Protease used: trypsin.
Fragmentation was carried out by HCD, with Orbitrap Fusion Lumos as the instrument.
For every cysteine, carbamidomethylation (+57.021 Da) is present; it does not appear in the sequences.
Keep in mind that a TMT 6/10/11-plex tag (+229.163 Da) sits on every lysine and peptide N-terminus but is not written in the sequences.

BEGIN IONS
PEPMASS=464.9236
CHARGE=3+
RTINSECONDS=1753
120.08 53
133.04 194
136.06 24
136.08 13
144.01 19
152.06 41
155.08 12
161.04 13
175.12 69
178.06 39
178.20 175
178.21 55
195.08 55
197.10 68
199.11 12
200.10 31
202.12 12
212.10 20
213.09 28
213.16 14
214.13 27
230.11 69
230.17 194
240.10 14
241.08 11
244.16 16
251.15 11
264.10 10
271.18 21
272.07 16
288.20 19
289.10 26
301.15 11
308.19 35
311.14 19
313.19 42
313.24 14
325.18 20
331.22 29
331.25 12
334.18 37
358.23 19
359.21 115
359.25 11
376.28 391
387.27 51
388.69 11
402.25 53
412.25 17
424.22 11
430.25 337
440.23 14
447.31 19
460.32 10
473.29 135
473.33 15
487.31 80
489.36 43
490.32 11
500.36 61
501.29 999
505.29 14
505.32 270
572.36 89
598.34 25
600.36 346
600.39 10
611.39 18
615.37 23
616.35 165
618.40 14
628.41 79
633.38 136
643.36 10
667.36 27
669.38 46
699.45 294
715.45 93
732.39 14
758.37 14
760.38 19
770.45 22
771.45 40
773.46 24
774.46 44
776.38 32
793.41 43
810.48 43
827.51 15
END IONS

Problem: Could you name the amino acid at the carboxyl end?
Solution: Lysine (K)

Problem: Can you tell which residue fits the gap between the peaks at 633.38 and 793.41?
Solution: Peak-to-peak difference 160.03; matches cysteine (C) with carbamidomethylation, residue mass 160.03.

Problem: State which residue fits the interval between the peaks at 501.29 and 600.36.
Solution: Spacing 99.07 -> valine (V), residue mass 99.07.

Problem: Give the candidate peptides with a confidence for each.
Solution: {"EAAVCQEK": "99%"}

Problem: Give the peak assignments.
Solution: [(133.04, "immonium C(cam)"), (230.17, "tag ion"), (244.16, "y2-H2O++"), (289.10, "internal CQ"), (308.19, "y3-H2O++"), (331.22, "a1"), (359.21, "b1"), (359.25, "y1-NH3"), (376.28, "y1"), (388.69, "y4-NH3++"), (402.25, "a2"), (430.25, "b2"), (473.29, "a3"), (487.31, "y2-H2O"), (501.29, "b3"), (505.32, "y2"), (572.36, "a4"), (600.36, "b4"), (615.37, "y3-H2O"), (616.35, "y3-NH3"), (633.38, "y3"), (732.39, "a5"), (760.38, "b5"), (776.38, "y4-NH3"), (793.41, "y4")]

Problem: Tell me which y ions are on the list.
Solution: y1, y2, y3 and y4.

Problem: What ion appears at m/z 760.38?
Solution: mz=760.38; ion=b5; description=the first 5 residues (EAAVC), charge 1+

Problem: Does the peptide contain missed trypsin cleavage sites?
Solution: No, none.

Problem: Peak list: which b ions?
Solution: b1, b2, b3, b4 and b5.